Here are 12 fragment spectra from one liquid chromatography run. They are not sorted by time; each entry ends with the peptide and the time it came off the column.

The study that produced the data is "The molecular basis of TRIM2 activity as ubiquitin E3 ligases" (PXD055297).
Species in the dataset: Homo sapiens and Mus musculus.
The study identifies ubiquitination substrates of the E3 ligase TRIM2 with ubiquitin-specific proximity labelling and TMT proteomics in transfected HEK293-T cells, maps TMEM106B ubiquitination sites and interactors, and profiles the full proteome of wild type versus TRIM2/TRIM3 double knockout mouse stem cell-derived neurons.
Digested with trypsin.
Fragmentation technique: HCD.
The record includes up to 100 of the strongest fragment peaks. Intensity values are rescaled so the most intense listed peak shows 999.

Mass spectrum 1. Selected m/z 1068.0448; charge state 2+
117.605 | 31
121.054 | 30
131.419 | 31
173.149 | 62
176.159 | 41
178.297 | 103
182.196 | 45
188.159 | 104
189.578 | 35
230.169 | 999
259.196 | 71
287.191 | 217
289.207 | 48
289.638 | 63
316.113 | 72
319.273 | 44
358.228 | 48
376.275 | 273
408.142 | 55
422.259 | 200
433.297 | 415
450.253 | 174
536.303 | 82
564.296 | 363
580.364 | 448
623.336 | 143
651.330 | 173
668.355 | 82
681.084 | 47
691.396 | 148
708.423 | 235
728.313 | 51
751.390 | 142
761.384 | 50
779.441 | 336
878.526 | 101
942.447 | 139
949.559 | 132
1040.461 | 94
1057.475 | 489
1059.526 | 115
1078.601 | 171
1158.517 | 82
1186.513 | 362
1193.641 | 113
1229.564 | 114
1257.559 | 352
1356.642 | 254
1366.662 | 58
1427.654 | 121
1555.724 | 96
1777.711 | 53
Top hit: (+229.16)-GYNSQYDEAVAQFGK(+229.16), secure, 99%
Annotation: intact tag at 230.169, a_1 at 259.196, b_1 at 287.191, int DEA at 316.113, y_1 at 376.275, int YDE at 408.142, a_2 at 422.259, y_2 at 433.297, b_2 at 450.253, a_3 at 536.303, b_3 at 564.296, y_3 at 580.364, a_4 at 623.336, b_4 at 651.330, y_4-NH3 at 691.396, y_4 at 708.423, b_5-H2O at 761.384, y_6 at 878.526, b_6 at 942.447, y_7 at 949.559, b_7-NH3 at 1040.461, b_7 at 1057.475, p-NH3++ at 1059.526, y_8 at 1078.601, a_8 at 1158.517, b_8 at 1186.513, y_9 at 1193.641, a_9 at 1229.564, b_9 at 1257.559, b_10 at 1356.642, b_11 at 1427.654, b_12 at 1555.724
Recorded at 62.7 min

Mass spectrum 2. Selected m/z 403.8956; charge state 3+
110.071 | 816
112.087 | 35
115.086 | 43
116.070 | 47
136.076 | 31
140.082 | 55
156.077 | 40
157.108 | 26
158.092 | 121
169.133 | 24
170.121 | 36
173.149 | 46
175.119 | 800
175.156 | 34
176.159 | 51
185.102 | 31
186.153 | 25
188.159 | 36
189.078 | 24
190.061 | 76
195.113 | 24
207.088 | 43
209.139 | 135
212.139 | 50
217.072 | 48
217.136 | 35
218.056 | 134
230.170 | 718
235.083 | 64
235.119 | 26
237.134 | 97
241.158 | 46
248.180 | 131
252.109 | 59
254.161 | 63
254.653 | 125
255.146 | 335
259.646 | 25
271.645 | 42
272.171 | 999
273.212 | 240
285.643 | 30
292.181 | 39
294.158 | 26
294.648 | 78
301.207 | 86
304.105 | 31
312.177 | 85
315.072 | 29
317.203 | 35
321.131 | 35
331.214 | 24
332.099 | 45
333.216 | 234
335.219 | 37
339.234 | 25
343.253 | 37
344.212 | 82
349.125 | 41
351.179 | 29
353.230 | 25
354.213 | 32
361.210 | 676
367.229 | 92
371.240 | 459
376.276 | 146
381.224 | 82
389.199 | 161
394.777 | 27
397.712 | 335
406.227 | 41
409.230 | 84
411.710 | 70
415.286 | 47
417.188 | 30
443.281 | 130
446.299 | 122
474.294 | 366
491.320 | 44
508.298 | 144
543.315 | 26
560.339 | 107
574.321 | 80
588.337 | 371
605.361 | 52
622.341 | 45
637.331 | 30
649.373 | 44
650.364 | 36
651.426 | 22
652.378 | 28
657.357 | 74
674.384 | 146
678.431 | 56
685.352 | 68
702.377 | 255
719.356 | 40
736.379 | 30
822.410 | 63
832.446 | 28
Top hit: (+229.16)-MINNHVPR, secure, 99%
Annotation: H immonium at 110.071, R-NH3 immonium at 112.087, y_1-H2O at 157.108, y_1-NH3 at 158.092, y_1 at 175.119, int HV-CO at 209.139, intact tag at 230.170, int HV at 237.134, int NH at 252.109, y_2-H2O at 254.161, y_4++ at 254.653, y_2-NH3 at 255.146, y_2 at 272.171, a_1 at 333.216, int NHV at 351.179, y_3-H2O at 353.230, y_3-NH3 at 354.213, b_1 at 361.210, y_3 at 371.240, b_5-NH3++ at 411.710, a_2 at 446.299, b_2 at 474.294, y_4 at 508.298, a_3 at 560.339, b_3 at 588.337, y_5 at 622.341, a_4 at 674.384, b_4-NH3 at 685.352, b_4 at 702.377, y_6-NH3 at 719.356, y_6 at 736.379, b_5-NH3 at 822.410, y_7-NH3 at 832.446
Recorded at 23.9 min

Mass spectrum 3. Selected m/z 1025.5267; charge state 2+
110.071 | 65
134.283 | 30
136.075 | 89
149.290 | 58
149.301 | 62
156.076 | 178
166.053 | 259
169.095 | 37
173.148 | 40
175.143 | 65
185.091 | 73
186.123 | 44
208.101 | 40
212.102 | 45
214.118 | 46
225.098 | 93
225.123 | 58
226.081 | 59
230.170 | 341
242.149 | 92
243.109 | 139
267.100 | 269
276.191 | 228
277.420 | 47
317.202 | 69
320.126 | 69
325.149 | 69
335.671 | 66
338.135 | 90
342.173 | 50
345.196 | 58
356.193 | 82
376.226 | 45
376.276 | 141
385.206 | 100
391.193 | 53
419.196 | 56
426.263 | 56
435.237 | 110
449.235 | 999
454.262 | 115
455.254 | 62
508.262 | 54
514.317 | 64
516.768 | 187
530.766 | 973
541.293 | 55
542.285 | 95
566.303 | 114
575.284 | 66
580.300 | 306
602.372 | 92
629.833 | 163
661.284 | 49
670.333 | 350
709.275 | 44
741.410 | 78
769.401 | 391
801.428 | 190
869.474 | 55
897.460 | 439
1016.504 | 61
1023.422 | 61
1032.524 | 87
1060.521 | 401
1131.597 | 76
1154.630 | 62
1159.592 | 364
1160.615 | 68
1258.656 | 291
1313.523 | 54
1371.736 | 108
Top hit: (+229.16)-SHSEVQYVVLQNVATM(+15.99), secure, 99%
Annotation: H immonium at 110.071, Y immonium at 136.075, y_1 at 166.053, int NV-CO at 186.123, int NV at 214.118, int HS at 225.098, intact tag at 230.170, int LQ at 242.149, int QN at 243.109, y_2 at 267.100, b_1 at 317.202, y_3-H2O at 320.126, y_3 at 338.135, int QNV at 342.173, int LQN at 356.193, int VQY at 391.193, y_4-H2O at 419.196, a_2 at 426.263, b_2 at 454.262, b_3 at 541.293, b_8++ at 580.300, b_9++ at 629.833, b_4 at 670.333, a_5 at 741.410, b_5 at 769.401, b_6 at 897.460, a_7 at 1032.524, b_7 at 1060.521, a_8 at 1131.597, b_8 at 1159.592, b_9 at 1258.656, b_10 at 1371.736
Recorded at 61.0 min

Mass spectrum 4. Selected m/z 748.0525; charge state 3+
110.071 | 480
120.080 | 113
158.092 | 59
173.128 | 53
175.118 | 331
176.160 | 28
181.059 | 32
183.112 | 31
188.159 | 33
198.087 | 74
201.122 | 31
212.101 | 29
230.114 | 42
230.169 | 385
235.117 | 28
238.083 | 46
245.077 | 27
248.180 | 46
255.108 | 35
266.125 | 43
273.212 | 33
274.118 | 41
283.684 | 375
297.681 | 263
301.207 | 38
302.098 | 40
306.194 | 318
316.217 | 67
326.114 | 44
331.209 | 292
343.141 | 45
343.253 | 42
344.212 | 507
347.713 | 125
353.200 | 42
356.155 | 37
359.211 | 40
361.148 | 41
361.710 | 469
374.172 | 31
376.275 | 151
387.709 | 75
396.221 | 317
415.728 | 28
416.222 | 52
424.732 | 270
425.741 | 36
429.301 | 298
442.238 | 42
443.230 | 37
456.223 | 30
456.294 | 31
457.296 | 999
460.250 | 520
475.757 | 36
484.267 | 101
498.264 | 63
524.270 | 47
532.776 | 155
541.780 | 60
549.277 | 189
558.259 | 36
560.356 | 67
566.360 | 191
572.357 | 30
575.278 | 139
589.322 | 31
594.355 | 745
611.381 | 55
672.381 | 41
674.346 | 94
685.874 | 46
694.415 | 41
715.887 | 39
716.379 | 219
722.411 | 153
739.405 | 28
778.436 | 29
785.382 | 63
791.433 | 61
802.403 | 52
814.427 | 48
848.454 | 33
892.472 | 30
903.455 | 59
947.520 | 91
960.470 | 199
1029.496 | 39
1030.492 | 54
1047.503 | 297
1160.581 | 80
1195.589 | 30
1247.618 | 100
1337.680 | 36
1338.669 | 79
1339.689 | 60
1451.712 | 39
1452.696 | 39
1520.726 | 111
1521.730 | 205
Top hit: (+229.16)-NLHQS(-18.01)GFSLSGTQVDEGVR, probable, 90%
Annotation: H immonium at 110.071, F immonium at 120.080, y_1-NH3 at 158.092, int SL-CO at 173.128, y_1 at 175.118, int SL-H2O at 183.112, int QS(-18.01) at 198.087, int SL at 201.122, int TQ-H2O at 212.101, int TQ at 230.114, intact tag at 230.169, int DE at 245.077, int QS(-18.01)G at 255.108, int HQ at 266.125, int S(-18.01)GF at 274.118, b_3++ at 297.681, int DEG at 302.098, a_1 at 316.217, y_3 at 331.209, b_1 at 344.212, b_4-NH3++ at 353.200, int S(-18.01)GFS at 361.148, b_4++ at 361.710, b_5-NH3++ at 387.709, b_5++ at 396.221, b_6-H2O++ at 415.728, b_6-NH3++ at 416.222, b_6++ at 424.732, a_2 at 429.301, y_4-H2O at 442.238, b_2 at 457.296, y_4 at 460.250, b_7++ at 498.264, b_8-H2O++ at 532.776, b_8++ at 541.780, a_3 at 566.360, y_5 at 575.278, b_9-H2O++ at 589.322, b_3 at 594.355, y_6 at 674.346, a_4 at 694.415, b_4 at 722.411, y_7-NH3 at 785.382, b_5 at 791.433, y_7 at 802.403, b_6 at 848.454, y_8 at 903.455, y_9 at 960.470, y_10-H2O at 1029.496, y_10 at 1047.503, y_11 at 1160.581, y_12 at 1247.618, b_11 at 1339.689, y_14 at 1451.712, y_15 at 1520.726
Recorded at 52.5 min

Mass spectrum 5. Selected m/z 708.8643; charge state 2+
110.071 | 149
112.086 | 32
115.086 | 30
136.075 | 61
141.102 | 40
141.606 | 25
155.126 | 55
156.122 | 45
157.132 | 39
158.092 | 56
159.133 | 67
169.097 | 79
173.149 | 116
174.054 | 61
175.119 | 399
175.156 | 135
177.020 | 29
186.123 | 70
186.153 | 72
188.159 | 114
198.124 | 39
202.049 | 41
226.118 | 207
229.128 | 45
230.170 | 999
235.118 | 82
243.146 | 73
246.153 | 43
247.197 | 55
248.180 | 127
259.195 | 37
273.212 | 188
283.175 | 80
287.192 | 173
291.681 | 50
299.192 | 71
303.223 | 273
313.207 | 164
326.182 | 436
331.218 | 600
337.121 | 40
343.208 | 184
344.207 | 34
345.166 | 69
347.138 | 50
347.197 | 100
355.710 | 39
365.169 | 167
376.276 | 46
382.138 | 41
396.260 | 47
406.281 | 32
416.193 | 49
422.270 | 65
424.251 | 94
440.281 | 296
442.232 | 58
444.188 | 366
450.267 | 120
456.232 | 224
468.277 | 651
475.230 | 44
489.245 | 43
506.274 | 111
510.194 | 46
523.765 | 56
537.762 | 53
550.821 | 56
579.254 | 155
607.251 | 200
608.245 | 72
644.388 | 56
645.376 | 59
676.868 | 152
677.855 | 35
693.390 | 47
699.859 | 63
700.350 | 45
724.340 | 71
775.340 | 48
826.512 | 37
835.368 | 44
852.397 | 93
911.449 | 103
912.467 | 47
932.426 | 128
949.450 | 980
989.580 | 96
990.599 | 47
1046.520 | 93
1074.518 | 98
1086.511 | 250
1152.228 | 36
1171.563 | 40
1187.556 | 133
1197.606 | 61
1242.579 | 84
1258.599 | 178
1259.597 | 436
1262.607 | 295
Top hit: (+229.16)-THPQW(+31.99)YPAR, probable, 90%
Annotation: H immonium at 110.071, R-NH3 immonium at 112.086, Y immonium at 136.075, int PA-CO at 141.102, y_1-NH3 at 158.092, int PA at 169.097, y_1 at 175.119, int PQ-CO at 198.124, int PQ at 226.118, y_2-NH3 at 229.128, intact tag at 230.170, int HP at 235.118, y_2 at 246.153, a_1 at 303.223, y_3-NH3 at 326.182, b_1 at 331.218, y_3 at 343.208, b_4++ at 347.197, int W(+31.99)Y at 382.138, a_2 at 440.281, int PQW(+31.99) at 444.188, b_2-H2O at 450.267, b_5++ at 456.232, b_2 at 468.277, y_7++ at 475.230, y_4-NH3 at 489.245, y_4 at 506.274, int QW(+31.99)Y at 510.194, b_6++ at 537.762, int PQW(+31.99)Y at 607.251, b_4 at 693.390, p-H2O++ at 699.859, p-NH3++ at 700.350, y_5 at 724.340, int PQW(+31.99)YPA at 775.340, y_6-NH3 at 835.368, y_6 at 852.397, b_5 at 911.449, y_7-NH3 at 932.426, y_7 at 949.450, a_6 at 1046.520, b_6 at 1074.518, y_8 at 1086.511, b_7 at 1171.563
Recorded at 26.1 min

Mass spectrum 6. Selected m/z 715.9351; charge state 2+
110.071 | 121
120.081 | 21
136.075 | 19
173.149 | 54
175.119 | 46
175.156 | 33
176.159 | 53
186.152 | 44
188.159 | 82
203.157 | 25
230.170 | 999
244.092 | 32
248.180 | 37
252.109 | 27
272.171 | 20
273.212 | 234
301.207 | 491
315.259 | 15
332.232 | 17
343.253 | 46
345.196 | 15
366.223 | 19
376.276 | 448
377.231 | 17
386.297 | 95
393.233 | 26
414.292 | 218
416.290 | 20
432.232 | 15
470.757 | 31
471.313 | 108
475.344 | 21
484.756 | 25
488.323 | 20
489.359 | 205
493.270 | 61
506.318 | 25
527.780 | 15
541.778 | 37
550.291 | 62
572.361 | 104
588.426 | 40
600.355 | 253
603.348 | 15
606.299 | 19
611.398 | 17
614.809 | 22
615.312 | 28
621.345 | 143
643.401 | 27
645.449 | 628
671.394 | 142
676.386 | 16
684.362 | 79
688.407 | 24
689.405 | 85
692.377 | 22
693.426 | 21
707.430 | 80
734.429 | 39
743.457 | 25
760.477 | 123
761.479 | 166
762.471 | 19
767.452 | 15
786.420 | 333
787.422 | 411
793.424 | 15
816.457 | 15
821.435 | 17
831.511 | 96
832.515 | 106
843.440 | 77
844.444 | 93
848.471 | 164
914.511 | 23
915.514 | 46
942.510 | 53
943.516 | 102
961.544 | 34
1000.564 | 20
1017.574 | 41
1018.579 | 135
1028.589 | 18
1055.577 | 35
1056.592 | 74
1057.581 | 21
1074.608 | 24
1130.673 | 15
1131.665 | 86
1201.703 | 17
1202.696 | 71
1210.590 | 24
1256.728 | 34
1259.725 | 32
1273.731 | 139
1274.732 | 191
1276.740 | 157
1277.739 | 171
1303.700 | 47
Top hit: (+229.16)-ALGEAN(+0.98)GVLK(+229.16), secure, 99%
Annotation: intact tag at 230.170, int AN(+0.98)G at 244.092, a_1 at 273.212, b_1 at 301.207, y_1 at 376.276, a_2 at 386.297, b_2 at 414.292, b_3 at 471.313, y_2 at 489.359, a_4 at 572.361, y_3 at 588.426, b_4 at 600.355, a_5 at 643.401, y_4 at 645.449, b_5 at 671.394, y_5-NH3 at 743.457, y_5 at 760.477, b_6 at 786.420, y_6 at 831.511, b_7 at 843.440, a_8 at 914.511, b_8 at 942.510, y_8 at 1017.574
Recorded at 53.0 min

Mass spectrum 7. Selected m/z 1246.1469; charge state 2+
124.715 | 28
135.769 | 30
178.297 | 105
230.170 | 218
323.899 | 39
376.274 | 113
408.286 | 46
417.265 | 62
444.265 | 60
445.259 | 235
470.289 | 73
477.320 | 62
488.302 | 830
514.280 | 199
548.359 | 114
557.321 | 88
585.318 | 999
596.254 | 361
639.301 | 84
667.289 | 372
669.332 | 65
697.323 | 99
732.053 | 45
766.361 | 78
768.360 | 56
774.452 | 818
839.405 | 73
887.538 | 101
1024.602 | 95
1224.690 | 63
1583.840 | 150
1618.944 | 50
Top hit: (+229.16)-GGTC(+47.98)AVAAPFDTVHIPEATK(+229.16), probable, 90%
Annotation: intact tag at 230.170, y_1 at 376.274, a_3 at 417.265, b_3 at 445.259, y_2 at 477.320, y_3 at 548.359, b_4 at 596.254, b_5 at 667.289, int PFDTVH at 697.323, b_6 at 766.361, y_5 at 774.452, y_6 at 887.538, y_7 at 1024.602, y_12 at 1583.840
Recorded at 77.0 min

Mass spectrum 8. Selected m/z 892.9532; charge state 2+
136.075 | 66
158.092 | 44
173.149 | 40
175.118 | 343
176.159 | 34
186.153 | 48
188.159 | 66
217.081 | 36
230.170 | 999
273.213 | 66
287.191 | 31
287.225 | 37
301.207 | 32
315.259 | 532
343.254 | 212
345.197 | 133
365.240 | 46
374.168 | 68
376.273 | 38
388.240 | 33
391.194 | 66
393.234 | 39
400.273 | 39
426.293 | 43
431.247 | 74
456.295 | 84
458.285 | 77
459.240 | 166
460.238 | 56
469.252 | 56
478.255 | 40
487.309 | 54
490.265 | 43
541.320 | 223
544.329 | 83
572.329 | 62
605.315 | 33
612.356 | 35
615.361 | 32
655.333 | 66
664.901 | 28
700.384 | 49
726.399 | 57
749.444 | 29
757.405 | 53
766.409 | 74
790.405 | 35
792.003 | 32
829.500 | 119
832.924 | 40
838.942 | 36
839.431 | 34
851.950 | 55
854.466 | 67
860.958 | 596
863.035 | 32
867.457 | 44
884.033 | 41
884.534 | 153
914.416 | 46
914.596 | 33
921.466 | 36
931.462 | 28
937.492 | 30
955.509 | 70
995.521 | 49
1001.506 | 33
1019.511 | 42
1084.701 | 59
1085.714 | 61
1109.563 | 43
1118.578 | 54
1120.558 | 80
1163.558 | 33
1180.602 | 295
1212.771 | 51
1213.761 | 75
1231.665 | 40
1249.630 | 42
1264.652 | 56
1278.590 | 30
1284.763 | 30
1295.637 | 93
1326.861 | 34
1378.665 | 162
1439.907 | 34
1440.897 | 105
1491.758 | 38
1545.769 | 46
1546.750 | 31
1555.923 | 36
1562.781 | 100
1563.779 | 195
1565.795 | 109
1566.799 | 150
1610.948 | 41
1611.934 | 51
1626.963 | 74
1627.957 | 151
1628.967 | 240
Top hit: (+229.16)-IM(+15.99)DANQTYLVSER, secure, 99%
Annotation: Y immonium at 136.075, y_1-NH3 at 158.092, y_1 at 175.118, intact tag at 230.170, a_1 at 315.259, b_1 at 343.254, y_3-NH3 at 374.168, y_3 at 391.194, b_2-CH4SO at 426.293, y_4 at 490.265, b_3-CH4SO at 541.320, b_3 at 605.315, b_4-CH4SO at 612.356, b_5-CH4SO at 726.399, y_6 at 766.409, b_5 at 790.405, p-CH4SO++ at 860.958, y_7 at 867.457, b_7-CH4SO at 955.509, y_8 at 995.521, b_7-H2O at 1001.506, b_7 at 1019.511, y_9 at 1109.563, y_10-NH3 at 1163.558, y_10 at 1180.602, y_11-NH3 at 1278.590, b_9 at 1295.637, y_12-CH4SO at 1378.665
Recorded at 48.8 min

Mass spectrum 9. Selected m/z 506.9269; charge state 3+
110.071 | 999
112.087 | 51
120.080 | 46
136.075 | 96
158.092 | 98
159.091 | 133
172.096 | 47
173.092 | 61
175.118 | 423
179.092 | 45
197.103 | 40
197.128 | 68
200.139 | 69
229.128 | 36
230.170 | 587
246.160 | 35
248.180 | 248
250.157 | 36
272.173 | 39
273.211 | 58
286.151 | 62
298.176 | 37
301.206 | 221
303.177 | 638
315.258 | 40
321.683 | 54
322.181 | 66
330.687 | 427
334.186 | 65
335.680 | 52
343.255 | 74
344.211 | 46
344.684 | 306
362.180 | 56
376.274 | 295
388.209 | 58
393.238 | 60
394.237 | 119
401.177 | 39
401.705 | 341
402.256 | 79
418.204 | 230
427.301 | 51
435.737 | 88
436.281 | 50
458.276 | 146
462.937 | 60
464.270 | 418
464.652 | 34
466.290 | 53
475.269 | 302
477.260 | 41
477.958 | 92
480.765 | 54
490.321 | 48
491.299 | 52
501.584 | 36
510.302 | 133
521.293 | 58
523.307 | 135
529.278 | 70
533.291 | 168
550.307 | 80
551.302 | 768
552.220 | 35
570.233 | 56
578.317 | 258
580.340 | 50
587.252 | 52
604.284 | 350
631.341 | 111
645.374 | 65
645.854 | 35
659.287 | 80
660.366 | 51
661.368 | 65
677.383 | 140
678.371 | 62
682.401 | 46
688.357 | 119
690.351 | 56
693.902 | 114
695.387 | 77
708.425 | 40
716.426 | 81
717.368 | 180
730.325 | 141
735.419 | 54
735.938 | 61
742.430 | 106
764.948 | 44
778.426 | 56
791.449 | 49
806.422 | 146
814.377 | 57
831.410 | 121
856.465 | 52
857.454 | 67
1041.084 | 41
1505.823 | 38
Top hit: (+229.16)-AYSHNLWDGAR, secure, 99%
Annotation: H immonium at 110.071, R-NH3 immonium at 112.087, Y immonium at 136.075, y_1-NH3 at 158.092, W immonium at 159.091, y_1 at 175.118, y_2-NH3 at 229.128, intact tag at 230.170, a_1 at 273.211, y_3-NH3 at 286.151, b_1 at 301.206, y_3 at 303.177, b_4-H2O++ at 335.680, b_4++ at 344.684, y_4-NH3 at 401.177, b_5++ at 401.705, y_4 at 418.204, b_2 at 464.270, a_3 at 523.307, b_3-H2O at 533.291, b_3 at 551.302, y_5-NH3 at 587.252, y_5 at 604.284, a_4 at 660.366, b_4 at 688.357, y_6 at 717.368, y_7-NH3 at 814.377, y_7 at 831.410
Recorded at 39.8 min

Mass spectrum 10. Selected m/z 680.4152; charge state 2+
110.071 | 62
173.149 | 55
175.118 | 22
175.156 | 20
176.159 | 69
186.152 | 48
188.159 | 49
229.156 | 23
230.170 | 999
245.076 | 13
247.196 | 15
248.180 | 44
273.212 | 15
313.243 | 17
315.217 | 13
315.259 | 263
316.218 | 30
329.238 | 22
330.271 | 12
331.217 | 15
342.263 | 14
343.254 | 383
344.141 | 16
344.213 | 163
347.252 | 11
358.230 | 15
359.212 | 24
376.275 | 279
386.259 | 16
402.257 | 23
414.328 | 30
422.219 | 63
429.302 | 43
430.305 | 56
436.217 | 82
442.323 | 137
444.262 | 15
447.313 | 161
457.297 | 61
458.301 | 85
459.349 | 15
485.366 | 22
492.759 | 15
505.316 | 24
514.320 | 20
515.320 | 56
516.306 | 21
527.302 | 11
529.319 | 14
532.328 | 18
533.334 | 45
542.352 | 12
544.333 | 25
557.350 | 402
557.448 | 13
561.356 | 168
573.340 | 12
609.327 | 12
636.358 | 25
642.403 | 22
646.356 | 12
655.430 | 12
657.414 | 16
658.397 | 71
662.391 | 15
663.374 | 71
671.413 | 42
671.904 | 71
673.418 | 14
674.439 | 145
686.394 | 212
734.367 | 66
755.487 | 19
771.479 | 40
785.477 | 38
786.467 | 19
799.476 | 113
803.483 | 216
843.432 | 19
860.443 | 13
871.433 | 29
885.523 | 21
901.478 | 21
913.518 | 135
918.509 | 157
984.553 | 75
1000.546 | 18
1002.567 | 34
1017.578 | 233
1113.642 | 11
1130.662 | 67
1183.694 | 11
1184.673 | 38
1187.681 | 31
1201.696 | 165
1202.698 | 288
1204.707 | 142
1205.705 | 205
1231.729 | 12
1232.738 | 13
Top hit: (+229.16)-IVDELNAK(+229.16), secure, 99%
Annotation: intact tag at 230.170, int DE at 245.076, a_1 at 315.259, b_1 at 343.254, y_1 at 376.275, a_2 at 414.328, y_2-H2O at 429.302, b_2 at 442.323, y_2 at 447.313, y_3-NH3 at 544.333, b_3 at 557.350, y_3 at 561.356, y_4-NH3 at 657.414, a_4 at 658.397, p-H2O++ at 671.413, p-NH3++ at 671.904, y_4 at 674.439, b_4 at 686.394, a_5 at 771.479, y_5-H2O at 785.477, b_5 at 799.476, y_5 at 803.483, a_6 at 885.523, y_6-NH3 at 901.478, b_6 at 913.518, y_6 at 918.509, b_7 at 984.553, y_7-NH3 at 1000.546, y_7 at 1017.578
Recorded at 57.7 min

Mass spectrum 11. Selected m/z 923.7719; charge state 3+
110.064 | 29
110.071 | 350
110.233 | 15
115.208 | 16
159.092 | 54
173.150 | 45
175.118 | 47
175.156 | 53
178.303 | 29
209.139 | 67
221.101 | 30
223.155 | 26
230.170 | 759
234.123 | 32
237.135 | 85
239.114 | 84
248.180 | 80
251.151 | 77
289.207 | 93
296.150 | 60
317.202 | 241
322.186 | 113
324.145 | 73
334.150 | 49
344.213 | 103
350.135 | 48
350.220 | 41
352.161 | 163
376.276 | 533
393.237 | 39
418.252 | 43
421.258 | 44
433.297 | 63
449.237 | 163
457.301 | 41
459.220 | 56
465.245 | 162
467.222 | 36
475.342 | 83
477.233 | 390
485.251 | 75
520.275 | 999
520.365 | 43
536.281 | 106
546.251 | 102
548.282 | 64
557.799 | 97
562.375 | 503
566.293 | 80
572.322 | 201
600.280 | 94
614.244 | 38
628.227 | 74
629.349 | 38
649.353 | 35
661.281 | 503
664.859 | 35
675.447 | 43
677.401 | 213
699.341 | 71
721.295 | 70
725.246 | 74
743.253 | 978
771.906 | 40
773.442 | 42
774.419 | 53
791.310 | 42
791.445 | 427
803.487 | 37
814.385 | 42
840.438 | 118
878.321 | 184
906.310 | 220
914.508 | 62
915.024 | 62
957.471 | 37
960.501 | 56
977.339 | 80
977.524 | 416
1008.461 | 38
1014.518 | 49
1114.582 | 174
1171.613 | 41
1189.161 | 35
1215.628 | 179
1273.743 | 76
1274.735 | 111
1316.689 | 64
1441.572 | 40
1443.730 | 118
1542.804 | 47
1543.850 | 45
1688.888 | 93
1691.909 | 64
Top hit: (+229.16)-SC(+57.02)C(+47.98)DYALHVDITHWNDSVK(+229.16), probable, 90%
Annotation: H immonium at 110.071, W immonium at 159.092, int HV-CO at 209.139, int TH-H2O at 221.101, int LH-CO at 223.155, intact tag at 230.170, int HV at 237.135, int TH at 239.114, int LH at 251.151, a_1 at 289.207, int HW-CO at 296.150, b_1 at 317.202, int ALH at 322.186, int HW at 324.145, int DYA at 350.135, int LHV at 350.220, int HVD at 352.161, y_1 at 376.276, int ALHV at 421.258, a_2 at 449.237, b_2-H2O at 459.220, int LHVD at 465.245, int DITH at 467.222, y_2 at 475.342, b_2 at 477.233, int YALH at 485.251, y_7++ at 557.799, y_3 at 562.375, b_8++ at 614.244, b_3 at 628.227, y_9++ at 664.859, y_4 at 677.401, b_10++ at 721.295, b_4-H2O at 725.246, b_4 at 743.253, y_11++ at 771.906, y_5-H2O at 773.442, y_5-NH3 at 774.419, y_5 at 791.445, y_12++ at 840.438, a_5 at 878.321, b_5 at 906.310, y_6-NH3 at 960.501, b_6 at 977.339, y_6 at 977.524, y_7 at 1114.582, y_8 at 1215.628, b_10 at 1441.572, y_10 at 1443.730, y_11 at 1542.804
Recorded at 72.1 min

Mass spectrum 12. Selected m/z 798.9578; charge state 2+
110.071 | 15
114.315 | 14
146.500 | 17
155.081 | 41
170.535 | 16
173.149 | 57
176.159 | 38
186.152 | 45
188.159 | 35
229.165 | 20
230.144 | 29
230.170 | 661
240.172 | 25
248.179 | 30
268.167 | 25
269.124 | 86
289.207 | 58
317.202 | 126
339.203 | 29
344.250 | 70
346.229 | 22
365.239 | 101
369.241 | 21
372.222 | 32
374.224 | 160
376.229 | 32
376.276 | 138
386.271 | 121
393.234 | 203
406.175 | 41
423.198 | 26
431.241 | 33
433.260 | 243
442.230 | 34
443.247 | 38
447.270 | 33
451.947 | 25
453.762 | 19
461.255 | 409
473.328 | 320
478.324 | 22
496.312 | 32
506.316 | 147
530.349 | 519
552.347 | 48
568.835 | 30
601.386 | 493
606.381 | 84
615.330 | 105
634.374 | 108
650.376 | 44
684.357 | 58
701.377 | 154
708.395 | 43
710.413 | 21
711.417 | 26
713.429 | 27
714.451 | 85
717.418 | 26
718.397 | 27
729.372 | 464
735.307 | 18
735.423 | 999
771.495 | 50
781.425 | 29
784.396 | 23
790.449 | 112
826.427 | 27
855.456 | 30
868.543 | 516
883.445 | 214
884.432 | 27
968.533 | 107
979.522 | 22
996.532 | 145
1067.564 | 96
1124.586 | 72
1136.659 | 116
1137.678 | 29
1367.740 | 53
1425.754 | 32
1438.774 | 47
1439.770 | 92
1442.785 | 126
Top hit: (+229.16)-SGSPGNPGIAGPK(+229.16), secure, 99%
Annotation: int PG at 155.081, intact tag at 230.170, int PGI at 268.167, int PGN at 269.124, a_1 at 289.207, b_1 at 317.202, int PGIA at 339.203, a_2 at 346.229, b_2 at 374.224, y_1 at 376.276, int PGNPG at 423.198, a_3 at 433.260, b_3-H2O at 443.247, b_3 at 461.255, y_2 at 473.328, y_3 at 530.349, y_10++ at 568.835, y_4 at 601.386, b_5 at 615.330, a_6 at 701.377, b_6 at 729.372, y_6 at 771.495, p-NH3++ at 790.449, b_7 at 826.427, a_8 at 855.456, y_7 at 868.543, b_8 at 883.445, a_9 at 968.533, b_9 at 996.532, b_10 at 1067.564, b_11 at 1124.586, y_10 at 1136.659
Recorded at 32.5 min